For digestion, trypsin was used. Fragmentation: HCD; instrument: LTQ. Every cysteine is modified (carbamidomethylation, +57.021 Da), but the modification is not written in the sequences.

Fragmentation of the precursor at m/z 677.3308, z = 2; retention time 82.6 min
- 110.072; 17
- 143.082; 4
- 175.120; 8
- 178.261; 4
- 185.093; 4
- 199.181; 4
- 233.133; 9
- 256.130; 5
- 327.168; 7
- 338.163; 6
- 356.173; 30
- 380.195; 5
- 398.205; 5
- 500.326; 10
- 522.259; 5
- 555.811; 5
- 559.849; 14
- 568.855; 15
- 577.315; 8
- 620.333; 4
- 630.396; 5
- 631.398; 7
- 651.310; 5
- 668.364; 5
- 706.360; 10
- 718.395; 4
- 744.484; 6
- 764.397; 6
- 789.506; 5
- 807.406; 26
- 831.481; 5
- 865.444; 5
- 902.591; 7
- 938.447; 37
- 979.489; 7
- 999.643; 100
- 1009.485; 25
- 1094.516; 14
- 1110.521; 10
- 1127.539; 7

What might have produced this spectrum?
AATTAMTESAMLR (99%)

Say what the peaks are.
* 175.120 = y1
* 577.315 = y5
* 706.360 = y6
* 807.406 = y7
* 938.447 = y8
* 1009.485 = y9
* 143.082 = b2
* 327.168 = b4-H2O
* 398.205 = b5-H2O

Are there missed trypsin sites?
No, none.

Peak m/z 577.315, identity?
The m/z 577.315 peak is y5, meaning the last 5 residues (SAMLR), charge 1+.